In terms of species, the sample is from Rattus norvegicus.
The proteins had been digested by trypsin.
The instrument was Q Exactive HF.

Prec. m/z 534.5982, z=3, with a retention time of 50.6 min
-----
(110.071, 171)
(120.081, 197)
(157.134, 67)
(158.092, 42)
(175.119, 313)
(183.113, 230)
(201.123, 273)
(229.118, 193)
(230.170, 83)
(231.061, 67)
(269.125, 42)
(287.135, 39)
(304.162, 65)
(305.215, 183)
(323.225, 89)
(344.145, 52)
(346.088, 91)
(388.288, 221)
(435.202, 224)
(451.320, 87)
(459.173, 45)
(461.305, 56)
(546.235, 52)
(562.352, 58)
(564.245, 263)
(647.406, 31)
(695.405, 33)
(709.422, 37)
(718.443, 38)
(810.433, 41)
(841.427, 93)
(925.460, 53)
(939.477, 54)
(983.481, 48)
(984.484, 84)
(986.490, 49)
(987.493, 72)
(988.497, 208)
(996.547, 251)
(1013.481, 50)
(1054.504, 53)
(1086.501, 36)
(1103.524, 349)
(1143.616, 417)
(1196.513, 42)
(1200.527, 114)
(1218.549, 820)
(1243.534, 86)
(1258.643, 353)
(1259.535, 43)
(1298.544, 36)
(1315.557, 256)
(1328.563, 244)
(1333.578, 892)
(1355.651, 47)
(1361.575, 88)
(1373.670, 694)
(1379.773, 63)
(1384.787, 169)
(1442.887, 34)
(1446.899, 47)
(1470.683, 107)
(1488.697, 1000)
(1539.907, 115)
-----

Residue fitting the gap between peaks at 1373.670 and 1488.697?
Measured gap 115.027 versus residue mass 115.027: a match to aspartate (D).

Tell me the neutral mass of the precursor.
1600.773 Da, the result of (m/z minus 1.00728) times 3.

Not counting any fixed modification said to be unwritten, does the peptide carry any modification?
Yes. Mods: a TMTpro tag on K6.

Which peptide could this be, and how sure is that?
LDDDFK(+304.21)EMER
Chance of being right: 0.99

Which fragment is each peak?
175.119 y1 +R, 304.162 y2 +E, 435.202 y3 +M, 564.245 y4 +E, 996.547 y5 +K(+304.21), 1143.616 y6 +F, 1258.643 y7 +D, 1373.670 y8 +D, 1488.697 y9 +D, 229.118 b2 +LD, 344.145 b3 +D, 459.173 b4 +D, 158.092 y1-NH3, 287.135 y2-NH3, 546.235 y4-H2O, 1355.651 y8-H2O, 1470.683 y9-H2O, 201.123 a2, 231.061 internal DD, 346.088 internal DDD, 562.352 internal K(+304.21)E, 695.405 internal DFK(+304.21), 709.422 internal FK(+304.21)E, 810.433 internal DDFK(+304.21), 120.081 immonium F, 305.215 tag ion

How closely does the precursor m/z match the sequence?
The computed m/z is 534.5982; the error is therefore 0.0 ppm.

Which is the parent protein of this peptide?
Endophilin-A1 (Sh3gl2, O35179), residues 29 to 38.

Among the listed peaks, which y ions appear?
y1, y2, y3, y4, y5, y6, y7, y8 and y9.